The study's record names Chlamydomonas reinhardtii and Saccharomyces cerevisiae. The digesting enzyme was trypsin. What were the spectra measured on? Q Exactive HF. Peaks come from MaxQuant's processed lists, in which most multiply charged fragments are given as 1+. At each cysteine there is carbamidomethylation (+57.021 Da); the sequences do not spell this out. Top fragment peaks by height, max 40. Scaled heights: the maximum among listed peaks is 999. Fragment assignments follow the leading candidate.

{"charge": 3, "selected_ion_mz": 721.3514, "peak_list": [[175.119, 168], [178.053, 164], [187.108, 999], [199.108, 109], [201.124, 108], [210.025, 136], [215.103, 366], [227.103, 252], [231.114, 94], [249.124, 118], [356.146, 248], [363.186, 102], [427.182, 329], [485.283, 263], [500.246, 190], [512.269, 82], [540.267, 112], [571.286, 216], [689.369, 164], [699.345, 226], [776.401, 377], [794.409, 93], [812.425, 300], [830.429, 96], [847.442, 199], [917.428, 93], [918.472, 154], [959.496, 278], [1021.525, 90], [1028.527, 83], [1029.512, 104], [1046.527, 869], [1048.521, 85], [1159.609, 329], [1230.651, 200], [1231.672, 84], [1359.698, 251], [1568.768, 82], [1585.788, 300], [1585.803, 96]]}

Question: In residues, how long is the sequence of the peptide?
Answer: 19 residues.

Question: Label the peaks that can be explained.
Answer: [(187.11, "a2"), (199.11, "internal PE-CO"), (201.12, "internal IS"), (215.10, "b2"), (227.10, "internal PE"), (231.11, "internal FT-H2O"), (249.12, "internal FT"), (356.15, "internal PEE"), (363.19, "y3"), (427.18, "internal PEEA"), (500.25, "y4"), (540.27, "internal PEEAI"), (571.29, "y5"), (699.35, "y6"), (794.41, "y7-H2O"), (812.43, "y7"), (959.50, "y8"), (1028.53, "y9-H2O"), (1029.51, "y9-NH3"), (1046.53, "y9"), (1159.61, "y10"), (1230.65, "y11"), (1359.70, "y12"), (1568.77, "y14-NH3"), (1585.79, "y14")]

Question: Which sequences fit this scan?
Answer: DVFTNPEEAISFLQAHTDK, 0.99

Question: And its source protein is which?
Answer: Bifunctional purine biosynthetic protein ADE5,7 (ADE57, P07244, Saccharomyces cerevisiae), residues 128 to 146.

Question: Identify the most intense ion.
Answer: The annotation at m/z 187.108 is a2, which stands for the first 2 residues (DV), charge 1+, minus CO.

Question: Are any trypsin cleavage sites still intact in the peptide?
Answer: None were missed.